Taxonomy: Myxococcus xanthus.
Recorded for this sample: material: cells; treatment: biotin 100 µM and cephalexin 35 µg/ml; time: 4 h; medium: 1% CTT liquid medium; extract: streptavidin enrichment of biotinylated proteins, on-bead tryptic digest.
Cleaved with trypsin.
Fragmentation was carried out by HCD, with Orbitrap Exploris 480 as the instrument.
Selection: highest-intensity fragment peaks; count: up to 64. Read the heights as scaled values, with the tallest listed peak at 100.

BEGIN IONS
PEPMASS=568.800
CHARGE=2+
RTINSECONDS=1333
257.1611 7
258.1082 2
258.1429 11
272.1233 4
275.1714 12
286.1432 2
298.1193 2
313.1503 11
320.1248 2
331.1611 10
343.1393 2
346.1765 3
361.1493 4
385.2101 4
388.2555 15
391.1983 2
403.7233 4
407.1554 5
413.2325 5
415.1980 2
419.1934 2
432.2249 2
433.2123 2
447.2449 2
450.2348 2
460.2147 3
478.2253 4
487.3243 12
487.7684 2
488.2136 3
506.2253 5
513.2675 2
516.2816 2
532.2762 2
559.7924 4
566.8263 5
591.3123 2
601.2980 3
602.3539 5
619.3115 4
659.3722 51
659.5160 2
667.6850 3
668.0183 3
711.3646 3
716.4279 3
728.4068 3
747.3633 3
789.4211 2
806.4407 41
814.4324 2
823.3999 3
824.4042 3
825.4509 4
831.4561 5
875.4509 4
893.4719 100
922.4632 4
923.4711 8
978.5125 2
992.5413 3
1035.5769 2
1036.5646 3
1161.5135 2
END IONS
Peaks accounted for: 257.1611: y2-H2O+, 258.1429: y2-NH3+, 272.1233: int GDV, 275.1714: y2+, 313.1503: b4-H2O+, 320.1248: int FGD, 331.1611: b4+, 385.2101: int GDVL, 388.2555: y3+, 391.1983: int GVSF, 403.7233: y7++, 407.1554: int SFGD, 419.1934: int FGDV, 447.2449: y8++, 450.2348: a5+, 460.2147: b5-H2O+, 478.2253: b5+, 487.3243: y4+, 487.7684: y9-H2O++, 516.2816: y10-H2O++, 559.7924: precursor-H2O++, 602.3539: y5+, 659.3722: y6+, 789.4211: y7-NH3+, 806.4407: y7+, 893.4719: y8+, 992.5413: y9+
Suggested sequence: SGVSFGDVLQK
Chance of being right: 0.65
Lower-ranked matches: SGVSFGDVIQK (0.35)
These differ only by I and L, which have the same mass.
Precursor neutral mass: 1135.585 Da